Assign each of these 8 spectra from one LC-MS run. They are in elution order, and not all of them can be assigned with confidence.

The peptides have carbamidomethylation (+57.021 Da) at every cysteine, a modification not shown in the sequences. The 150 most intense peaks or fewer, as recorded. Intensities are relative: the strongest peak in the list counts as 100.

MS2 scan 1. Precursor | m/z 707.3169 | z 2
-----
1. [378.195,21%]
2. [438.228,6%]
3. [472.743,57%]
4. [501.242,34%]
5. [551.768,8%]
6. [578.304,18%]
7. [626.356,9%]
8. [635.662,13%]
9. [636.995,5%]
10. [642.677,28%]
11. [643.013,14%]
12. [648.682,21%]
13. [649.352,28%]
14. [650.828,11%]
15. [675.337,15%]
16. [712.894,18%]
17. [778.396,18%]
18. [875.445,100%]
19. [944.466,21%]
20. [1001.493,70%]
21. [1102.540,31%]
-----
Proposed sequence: GGVTGS[+79.9663]PEASISGSK
ID confidence: secure, 99%
Elemental formula: C54H93N16O26P | Calculated monoisotopic mass: 1412.6185 Da | Mass error: +0.6 ppm | Taxon: Homo sapiens | Residues whose order the peaks leave open: G1-S6, S10-I11, S12-K15
Ion assignments: y4 at 378.20, y6 at 578.30, y7 at 649.35, y8 at 778.40, y9 at 875.45, y9++ at 438.23, y10-H3PO4 at 944.47, y10-H3PO4++ at 472.74, y11-H3PO4 at 1001.49, y11-H3PO4++ at 501.24, y12-H3PO4 at 1102.54, y12-H3PO4++ at 551.77

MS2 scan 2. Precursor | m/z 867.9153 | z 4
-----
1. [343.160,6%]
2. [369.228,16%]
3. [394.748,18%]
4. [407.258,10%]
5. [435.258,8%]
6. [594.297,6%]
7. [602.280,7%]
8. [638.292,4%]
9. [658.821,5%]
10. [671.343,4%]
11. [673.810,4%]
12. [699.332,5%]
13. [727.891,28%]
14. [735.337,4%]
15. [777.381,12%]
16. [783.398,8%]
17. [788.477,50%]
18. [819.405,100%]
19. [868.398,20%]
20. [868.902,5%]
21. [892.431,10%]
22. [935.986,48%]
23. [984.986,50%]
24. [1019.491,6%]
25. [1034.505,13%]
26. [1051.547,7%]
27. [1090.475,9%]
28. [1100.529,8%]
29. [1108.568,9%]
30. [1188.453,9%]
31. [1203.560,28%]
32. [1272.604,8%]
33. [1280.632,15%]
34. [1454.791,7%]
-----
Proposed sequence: IADGVNEINTENMVSSIEPEKQDS[+79.9663]PPPKPPR
ID confidence: uncertain, 60%
Not ruled out: none of these (uncertain, 40%)
Ion assignments: y3 at 369.23, y7 at 788.48, y7++ at 394.75, y17++ at 984.99, y18++ at 1034.51, b7 at 699.33, y13-H3PO4 at 1454.79, y13-H3PO4++ at 727.89, y17-H3PO4++ at 935.99, a7 at 671.34, int VNE at 343.16

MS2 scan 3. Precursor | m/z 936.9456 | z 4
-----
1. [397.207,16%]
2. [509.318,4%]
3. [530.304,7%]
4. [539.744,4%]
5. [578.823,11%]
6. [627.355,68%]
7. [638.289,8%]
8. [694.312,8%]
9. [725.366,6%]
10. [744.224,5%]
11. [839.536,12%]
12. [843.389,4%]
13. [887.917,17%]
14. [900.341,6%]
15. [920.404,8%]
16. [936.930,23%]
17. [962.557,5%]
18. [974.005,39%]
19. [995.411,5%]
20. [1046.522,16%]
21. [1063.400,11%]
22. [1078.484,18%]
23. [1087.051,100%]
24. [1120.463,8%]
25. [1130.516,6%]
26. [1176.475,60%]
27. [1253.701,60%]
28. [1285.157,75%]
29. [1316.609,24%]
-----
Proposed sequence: S[+79.9663]PSHSGEPFGLPGLEPEPGGPQAGEPPPPLAGDKPHK
ID confidence: uncertain, 55%
Not ruled out: SPSHS[+79.9663]GEPFGLPGLEPEPGGPQAGEPPPPLAGDKPHK (outside chance, 20%); SPS[+79.9663]HSGEPFGLPGLEPEPGGPQAGEPPPPLAGDKPHK (outside chance, 15%)
Same sequence; the site is what is uncertain.
Taxon: Homo sapiens
Ion assignments (best match): y4 at 509.32, y9 at 962.56, y10++ at 530.30, y11++ at 578.82, y12 at 1253.70, y12++ at 627.36, y20++ at 974.01, y22++ at 1087.05, y26++ at 1285.16, b10 at 1063.40, b11 at 1176.48, b7-H2O at 744.22, b11-H3PO4 at 1078.48, b11-H3PO4++ at 539.74, int PGLE at 397.21

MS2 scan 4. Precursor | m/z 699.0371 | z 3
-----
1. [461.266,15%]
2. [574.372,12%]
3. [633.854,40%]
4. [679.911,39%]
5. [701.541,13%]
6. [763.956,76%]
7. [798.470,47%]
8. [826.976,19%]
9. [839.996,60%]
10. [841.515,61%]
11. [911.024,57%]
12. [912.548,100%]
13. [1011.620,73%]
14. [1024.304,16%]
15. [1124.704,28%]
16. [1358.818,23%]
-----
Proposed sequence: SAAATS[+79.9663]PAPHLVAGPLLGTVGK
ID confidence: probable, 85%
Not ruled out: none of these (outside chance, 15%)
Elemental formula: C90H152N25O30P | Calculated monoisotopic mass: 2094.0875 Da | Mass error: +1.0 ppm | Taxon: Homo sapiens | Residues whose order the peaks leave open: S1-S6, P7-A8, P9-H10, G14-K22
Ion assignments: y9 at 841.52, y10 at 912.55, y11 at 1011.62, y12 at 1124.70, y14 at 1358.82, y14++ at 679.91, y16++ at 763.96, y17-H3PO4++ at 798.47

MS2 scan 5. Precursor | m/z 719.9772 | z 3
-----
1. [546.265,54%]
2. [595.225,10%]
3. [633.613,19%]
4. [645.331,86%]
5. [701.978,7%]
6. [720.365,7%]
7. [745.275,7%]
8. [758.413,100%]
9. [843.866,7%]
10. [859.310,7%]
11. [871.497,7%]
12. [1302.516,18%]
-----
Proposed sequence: KFS[+79.9663]AACNFS[+79.9663]NILVNQER
ID confidence: probable, 90%
Elemental formula: C86H138N26O33P2S | Calculated monoisotopic mass: 2156.9116 Da | Mass error: -0.8 ppm | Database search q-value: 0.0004 | Taxon: Homo sapiens | Residues whose order the peaks leave open: K1-C6, F8-N10, N14-R17
Ion assignments: y4 at 546.27, y5 at 645.33, y6 at 758.41, y7 at 871.50, b6 at 745.28, b7 at 859.31, b10-H3PO4++ at 595.23, b11-H3PO4 at 1302.52

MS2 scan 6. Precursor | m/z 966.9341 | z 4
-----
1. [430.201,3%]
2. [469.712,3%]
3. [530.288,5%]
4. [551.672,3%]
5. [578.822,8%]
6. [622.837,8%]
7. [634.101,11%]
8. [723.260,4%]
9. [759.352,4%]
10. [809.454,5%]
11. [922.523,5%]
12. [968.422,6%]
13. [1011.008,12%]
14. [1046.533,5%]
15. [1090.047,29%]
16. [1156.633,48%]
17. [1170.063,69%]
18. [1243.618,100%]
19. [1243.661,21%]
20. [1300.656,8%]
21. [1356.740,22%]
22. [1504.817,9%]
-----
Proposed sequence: NNSGEAGGAATQELFCS[+79.9663]ACDQLFLSPHQLQQHLR
ID confidence: outside chance, 25%
Not ruled out: NNS[+79.9663]GEAGGAATQELFCSACDQLFLSPHQLQQHLR (outside chance, 20%); NNSGEAGGAAT[+79.9663]QELFCSACDQLFLSPHQLQQHLR (outside chance, 10%); none of these (uncertain, 45%)
Same sequence; the site is what is uncertain.
Ion assignments (best match): y7 at 922.52, y8++ at 530.29, y9 at 1156.63, y9++ at 578.82, y10 at 1243.66, y11 at 1356.74

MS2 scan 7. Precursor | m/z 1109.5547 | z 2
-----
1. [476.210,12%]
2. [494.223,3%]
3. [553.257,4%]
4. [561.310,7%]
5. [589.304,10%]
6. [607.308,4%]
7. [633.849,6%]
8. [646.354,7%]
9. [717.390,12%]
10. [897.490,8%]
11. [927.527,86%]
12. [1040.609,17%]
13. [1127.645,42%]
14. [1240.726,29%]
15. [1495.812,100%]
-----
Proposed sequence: EPTPSIAS[+79.9663]DISLPIATQELR
ID confidence: probable, 85%
Not ruled out: none of these (outside chance, 15%)
Elemental formula: C93H157N24O36P | Calculated monoisotopic mass: 2217.0930 Da | Mass error: +0.8 ppm | Taxon: Homo sapiens | Residues whose order the peaks leave open: E1-D9, P13-I14, T16-R20
Ion assignments: y5 at 646.35, y6 at 717.39, y8 at 927.53, y9 at 1040.61, y10 at 1127.65, y11 at 1240.73, y14-H3PO4 at 1495.81, b5-H2O at 494.22, b6-H2O at 607.31

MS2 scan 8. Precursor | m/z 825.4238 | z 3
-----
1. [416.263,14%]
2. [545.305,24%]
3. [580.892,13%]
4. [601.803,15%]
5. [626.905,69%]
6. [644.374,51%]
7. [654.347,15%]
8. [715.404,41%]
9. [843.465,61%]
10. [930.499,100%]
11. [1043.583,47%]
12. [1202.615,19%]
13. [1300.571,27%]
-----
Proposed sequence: VLGSEPAPVS[+79.9663]AETLLSQAVEQLR
ID confidence: uncertain, 50%
Not ruled out: VLGSEPAPVSAET[+79.9663]LLSQAVEQLR (outside chance, 35%); none of these (outside chance, 15%)
Same sequence; the site is what is uncertain.
Taxon: Homo sapiens
Ion assignments (best match): y3 at 416.26, y4 at 545.31, y5 at 644.37, y6 at 715.40, y7 at 843.47, y8 at 930.50, y9 at 1043.58, b7 at 654.35, b13-H2O at 1300.57

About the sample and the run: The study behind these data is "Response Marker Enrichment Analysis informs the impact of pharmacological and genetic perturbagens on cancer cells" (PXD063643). Taxon: Homo sapiens. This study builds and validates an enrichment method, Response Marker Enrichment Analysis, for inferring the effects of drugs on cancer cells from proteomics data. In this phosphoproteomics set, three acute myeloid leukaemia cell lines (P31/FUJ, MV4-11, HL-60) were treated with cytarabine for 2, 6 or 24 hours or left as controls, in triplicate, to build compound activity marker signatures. Sample details: strain: MV4-11; material: acute myeloid leukaemia cell line cells; health: acute myeloid leukaemia; treatment: cytarabine; dose: 2 µM; time: 6 h; extract: phosphopeptide enrichment (TiO2). Protein digestion was performed with trypsin. MS instrument: Q Exactive.